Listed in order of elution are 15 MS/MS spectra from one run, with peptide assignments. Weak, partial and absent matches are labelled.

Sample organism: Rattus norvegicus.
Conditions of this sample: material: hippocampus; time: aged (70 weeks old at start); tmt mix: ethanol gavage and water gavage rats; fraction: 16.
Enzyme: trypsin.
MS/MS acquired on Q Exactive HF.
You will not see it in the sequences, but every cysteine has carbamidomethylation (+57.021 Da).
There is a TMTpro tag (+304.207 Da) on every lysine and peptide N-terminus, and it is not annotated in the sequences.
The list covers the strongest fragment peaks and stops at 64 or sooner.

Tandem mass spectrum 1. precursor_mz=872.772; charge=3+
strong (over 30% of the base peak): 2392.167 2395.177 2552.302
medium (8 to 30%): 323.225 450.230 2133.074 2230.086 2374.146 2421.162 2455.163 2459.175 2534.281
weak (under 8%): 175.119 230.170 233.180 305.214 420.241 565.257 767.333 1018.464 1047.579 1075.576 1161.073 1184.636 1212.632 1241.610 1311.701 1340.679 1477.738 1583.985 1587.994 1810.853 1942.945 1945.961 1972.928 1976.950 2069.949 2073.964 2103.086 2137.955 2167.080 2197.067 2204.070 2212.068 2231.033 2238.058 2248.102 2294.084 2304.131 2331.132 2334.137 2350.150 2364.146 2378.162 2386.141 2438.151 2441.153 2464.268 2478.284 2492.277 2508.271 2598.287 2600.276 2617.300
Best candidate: no reliable match

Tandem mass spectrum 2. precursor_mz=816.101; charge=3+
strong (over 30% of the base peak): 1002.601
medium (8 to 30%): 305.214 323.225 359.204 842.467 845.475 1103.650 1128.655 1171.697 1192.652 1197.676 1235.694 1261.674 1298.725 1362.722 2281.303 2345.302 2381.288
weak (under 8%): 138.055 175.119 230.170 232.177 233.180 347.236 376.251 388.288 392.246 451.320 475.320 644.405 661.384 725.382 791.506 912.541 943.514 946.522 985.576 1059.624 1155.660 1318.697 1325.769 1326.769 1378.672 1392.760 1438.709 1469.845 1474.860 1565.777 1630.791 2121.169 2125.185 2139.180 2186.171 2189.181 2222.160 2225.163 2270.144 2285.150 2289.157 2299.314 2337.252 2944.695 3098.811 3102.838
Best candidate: no reliable match

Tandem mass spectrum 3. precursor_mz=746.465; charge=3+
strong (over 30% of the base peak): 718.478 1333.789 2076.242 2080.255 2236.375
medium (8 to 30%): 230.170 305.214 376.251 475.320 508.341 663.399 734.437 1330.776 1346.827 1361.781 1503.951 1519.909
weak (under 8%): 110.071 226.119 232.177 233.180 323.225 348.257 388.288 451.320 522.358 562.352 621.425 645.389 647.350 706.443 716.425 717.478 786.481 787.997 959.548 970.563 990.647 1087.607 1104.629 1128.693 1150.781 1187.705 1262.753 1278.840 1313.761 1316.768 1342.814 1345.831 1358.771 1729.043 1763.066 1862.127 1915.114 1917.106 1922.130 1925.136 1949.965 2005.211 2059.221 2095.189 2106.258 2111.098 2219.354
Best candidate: not identified

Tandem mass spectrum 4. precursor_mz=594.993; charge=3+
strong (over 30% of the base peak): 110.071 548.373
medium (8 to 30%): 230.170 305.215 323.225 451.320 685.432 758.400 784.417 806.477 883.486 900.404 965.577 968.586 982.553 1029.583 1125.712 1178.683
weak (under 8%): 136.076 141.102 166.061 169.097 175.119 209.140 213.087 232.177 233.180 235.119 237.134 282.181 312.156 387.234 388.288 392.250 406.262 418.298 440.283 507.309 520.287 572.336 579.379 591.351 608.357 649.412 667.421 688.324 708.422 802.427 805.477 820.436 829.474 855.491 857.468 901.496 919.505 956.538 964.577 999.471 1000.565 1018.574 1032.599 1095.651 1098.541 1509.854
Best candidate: not identified

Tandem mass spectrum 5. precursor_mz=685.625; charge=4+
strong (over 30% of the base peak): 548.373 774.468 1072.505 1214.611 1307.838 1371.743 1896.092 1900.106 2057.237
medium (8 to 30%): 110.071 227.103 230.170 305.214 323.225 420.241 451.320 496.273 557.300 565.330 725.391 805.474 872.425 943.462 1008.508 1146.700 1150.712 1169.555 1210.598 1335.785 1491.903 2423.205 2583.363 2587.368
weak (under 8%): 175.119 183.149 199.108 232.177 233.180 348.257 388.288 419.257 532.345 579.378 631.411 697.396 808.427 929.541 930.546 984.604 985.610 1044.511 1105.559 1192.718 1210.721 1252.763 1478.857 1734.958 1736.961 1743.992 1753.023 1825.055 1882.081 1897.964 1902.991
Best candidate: no confident match

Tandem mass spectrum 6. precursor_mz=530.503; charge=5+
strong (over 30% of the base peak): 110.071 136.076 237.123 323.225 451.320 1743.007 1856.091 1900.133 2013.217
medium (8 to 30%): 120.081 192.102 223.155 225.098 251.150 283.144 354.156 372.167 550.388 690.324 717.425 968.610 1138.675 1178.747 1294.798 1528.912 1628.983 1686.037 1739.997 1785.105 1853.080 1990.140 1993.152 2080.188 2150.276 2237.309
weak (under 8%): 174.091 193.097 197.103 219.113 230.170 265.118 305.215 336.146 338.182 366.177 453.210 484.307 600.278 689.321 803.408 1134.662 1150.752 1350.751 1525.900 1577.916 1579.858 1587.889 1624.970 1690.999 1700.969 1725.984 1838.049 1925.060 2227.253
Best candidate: unidentified

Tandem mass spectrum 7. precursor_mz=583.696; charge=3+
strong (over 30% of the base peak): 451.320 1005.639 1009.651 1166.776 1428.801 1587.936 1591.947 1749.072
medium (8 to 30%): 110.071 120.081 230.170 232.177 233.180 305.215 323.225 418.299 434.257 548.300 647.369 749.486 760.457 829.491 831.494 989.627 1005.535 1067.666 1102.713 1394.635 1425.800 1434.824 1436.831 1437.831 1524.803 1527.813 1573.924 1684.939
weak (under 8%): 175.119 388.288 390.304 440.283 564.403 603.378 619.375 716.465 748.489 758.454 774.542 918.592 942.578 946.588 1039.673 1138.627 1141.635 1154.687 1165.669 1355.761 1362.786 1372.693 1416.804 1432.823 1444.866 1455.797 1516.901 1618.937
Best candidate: QDVINTLLPK [0.45]
Peaks accounted for: {"tag ion": 305.215, "y1": 451.320, "b2": 548.300, "a3": 619.375, "b3": 647.369, "b4": 760.457, "y4": 774.542, "y6": 989.627, "y7": 1102.713, "parent": 1749.072}

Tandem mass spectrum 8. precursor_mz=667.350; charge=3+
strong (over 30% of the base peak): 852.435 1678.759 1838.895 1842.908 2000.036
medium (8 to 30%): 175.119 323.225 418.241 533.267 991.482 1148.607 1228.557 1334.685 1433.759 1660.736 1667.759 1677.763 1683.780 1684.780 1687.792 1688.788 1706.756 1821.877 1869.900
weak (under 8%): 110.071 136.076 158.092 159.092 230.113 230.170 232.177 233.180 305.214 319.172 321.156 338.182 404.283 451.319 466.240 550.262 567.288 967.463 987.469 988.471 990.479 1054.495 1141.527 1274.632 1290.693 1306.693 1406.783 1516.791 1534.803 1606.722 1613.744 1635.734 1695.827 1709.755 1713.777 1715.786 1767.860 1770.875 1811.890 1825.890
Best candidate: unknown

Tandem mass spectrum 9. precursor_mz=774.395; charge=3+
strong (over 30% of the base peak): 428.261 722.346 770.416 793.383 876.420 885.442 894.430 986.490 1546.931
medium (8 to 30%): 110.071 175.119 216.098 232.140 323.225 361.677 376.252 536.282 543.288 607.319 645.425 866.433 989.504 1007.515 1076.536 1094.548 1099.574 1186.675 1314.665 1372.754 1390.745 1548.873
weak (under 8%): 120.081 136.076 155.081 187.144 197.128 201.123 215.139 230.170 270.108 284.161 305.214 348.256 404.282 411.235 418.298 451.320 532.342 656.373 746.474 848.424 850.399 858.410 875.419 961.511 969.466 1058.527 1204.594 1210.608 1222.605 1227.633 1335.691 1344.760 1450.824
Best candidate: not identified

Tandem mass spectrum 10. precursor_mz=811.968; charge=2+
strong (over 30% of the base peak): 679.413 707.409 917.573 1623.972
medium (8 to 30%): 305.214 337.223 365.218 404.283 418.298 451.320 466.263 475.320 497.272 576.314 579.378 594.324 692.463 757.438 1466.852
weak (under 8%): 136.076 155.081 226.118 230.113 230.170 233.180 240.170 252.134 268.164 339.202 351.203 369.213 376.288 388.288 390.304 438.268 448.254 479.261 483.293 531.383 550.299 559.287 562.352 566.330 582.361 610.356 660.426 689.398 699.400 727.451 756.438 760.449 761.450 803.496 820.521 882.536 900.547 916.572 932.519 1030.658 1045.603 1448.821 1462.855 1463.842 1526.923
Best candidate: unknown

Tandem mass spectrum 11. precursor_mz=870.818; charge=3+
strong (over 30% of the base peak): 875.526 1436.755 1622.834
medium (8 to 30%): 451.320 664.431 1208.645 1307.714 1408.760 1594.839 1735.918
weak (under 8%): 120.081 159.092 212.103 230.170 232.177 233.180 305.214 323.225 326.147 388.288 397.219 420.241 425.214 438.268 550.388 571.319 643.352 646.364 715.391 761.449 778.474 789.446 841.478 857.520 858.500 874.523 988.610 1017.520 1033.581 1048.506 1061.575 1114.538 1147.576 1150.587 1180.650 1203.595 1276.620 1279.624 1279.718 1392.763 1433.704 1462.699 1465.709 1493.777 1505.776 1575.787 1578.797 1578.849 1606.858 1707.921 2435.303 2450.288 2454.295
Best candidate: no peptide assigned

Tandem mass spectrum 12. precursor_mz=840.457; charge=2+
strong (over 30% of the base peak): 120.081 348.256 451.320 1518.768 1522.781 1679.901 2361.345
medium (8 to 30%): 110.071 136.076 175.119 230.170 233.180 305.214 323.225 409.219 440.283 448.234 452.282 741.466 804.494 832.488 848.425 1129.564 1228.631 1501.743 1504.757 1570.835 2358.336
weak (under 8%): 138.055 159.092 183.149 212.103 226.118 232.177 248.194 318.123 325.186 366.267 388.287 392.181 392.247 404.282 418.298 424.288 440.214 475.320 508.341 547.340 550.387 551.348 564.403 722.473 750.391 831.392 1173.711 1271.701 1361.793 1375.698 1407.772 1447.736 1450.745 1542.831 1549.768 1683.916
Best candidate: unassigned

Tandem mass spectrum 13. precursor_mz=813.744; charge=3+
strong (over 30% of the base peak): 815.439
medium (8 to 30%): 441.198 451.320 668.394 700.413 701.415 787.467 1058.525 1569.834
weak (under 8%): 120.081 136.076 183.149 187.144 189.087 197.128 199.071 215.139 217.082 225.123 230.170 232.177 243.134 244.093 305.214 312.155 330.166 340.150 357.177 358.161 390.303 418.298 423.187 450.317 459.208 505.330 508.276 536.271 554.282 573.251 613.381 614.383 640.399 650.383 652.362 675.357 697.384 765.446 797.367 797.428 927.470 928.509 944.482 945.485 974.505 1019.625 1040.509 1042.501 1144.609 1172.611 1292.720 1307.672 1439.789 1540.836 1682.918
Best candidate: no peptide assigned

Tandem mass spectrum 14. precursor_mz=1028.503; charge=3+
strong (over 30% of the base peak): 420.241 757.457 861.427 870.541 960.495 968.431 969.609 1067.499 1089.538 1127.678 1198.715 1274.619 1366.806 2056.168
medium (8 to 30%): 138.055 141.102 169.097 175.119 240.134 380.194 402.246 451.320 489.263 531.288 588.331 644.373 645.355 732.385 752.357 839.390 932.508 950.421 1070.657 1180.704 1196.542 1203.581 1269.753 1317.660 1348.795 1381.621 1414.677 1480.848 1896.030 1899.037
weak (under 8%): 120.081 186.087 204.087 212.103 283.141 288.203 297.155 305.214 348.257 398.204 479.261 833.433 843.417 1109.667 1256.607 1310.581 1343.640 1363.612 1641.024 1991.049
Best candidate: no peptide assigned

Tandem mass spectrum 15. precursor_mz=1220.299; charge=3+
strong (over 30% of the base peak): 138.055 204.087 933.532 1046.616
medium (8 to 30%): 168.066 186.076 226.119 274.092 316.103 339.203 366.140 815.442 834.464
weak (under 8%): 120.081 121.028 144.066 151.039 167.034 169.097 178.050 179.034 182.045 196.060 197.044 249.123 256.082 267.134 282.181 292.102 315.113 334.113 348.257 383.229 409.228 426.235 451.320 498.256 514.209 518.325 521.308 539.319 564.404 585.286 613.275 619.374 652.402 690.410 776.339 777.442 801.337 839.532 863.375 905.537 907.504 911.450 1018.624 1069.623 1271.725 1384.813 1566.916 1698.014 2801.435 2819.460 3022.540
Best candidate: unassigned